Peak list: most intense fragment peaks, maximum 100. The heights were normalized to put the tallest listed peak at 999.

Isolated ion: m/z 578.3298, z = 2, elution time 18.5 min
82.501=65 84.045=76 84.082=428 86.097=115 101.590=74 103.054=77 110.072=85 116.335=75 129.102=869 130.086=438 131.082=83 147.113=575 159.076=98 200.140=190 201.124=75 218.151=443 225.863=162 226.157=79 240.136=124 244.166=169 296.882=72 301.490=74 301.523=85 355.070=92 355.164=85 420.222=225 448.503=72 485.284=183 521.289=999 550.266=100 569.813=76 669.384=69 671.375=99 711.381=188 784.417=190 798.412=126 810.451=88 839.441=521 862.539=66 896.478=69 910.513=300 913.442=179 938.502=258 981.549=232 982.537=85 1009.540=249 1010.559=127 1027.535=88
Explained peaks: 147.113 y1, 218.151 y2, 671.375 y6, 159.076 b2, 485.284 b5, 711.381 b7, 839.441 b8, 420.222 b8^2, 938.502 b9, 1009.540 b10, 129.102 y1-H2O, 130.086 y1-NH3, 200.140 y2-H2O, 201.124 y2-NH3, 810.451 y7-NH3, 240.136 b3-H2O, 131.082 a2, 910.513 a9, 981.549 a10, 569.813 precursor-NH3^2, 355.164 int. PEQ, 84.045 Imm-E-H2O, 84.082 Imm-K-NH3
Rank 1: ASVARPEQVAK
Match confidence: 0.99
Lower-ranked matches: none close
PTMs: none
Monoisotopic mass: 1154.6408 Da
Intensity explained: 63%
Bonds covered: 6 of 10
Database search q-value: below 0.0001

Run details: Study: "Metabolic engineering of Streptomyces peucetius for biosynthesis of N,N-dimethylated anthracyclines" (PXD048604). The sample material stems from Streptomyces peucetius subsp. caesius. Enzyme used for proteolysis: trypsin. The instrument in this experiment was Q Exactive HF; ions were fragmented by HCD.